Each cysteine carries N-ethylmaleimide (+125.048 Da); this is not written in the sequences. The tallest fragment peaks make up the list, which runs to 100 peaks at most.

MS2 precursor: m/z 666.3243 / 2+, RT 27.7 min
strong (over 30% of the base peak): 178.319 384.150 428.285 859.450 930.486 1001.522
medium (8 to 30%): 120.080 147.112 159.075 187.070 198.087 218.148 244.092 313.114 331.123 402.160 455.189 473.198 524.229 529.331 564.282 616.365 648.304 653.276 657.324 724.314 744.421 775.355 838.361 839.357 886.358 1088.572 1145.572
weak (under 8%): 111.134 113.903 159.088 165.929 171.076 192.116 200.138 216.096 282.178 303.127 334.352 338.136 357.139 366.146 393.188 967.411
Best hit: DAGSAADQSTPLAK
Match confidence: almost certain
Elemental formula: C54H90N16O23 | Monoisotopic mass: 1330.6365 Da | Bond coverage: 11 of 13 | Protein: DUF3835 domain-containing protein (FGENESH: predicted gene_8.35, A0A0K3CF43) | Residues: 316-329
Matched peaks: [(147.112, "y1"), (159.075, "a2"), (187.070, "b2"), (200.138, "y2-H2O"), (216.096, "a3"), (218.148, "y2"), (244.092, "b3"), (282.178, "PLA internal"), (303.127, "a4"), (313.114, "b4-H2O"), (331.123, "b4"), (384.150, "b5-H2O"), (402.160, "b5"), (428.285, "y4"), (455.189, "b6-H2O"), (473.198, "b6"), (529.331, "y5"), (564.282, "y12-H2O²⁺"), (616.365, "y6"), (657.324, "p-H2O²⁺"), (744.421, "y7"), (859.450, "y8"), (886.358, "b10-H2O"), (930.486, "y9"), (1001.522, "y10"), (1145.572, "y12")]

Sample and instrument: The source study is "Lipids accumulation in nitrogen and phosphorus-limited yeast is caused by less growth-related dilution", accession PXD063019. The study's record names Yarrowia lipolytica and Rhodotorula toruloides. Sample conditions: strain: IFO0880; material: cells; method: label-free data-dependent acquisition, Orbitrap Fusion Lumos. The peptides come from proteins digested with trypsin. Spectra were acquired by HCD fragmentation.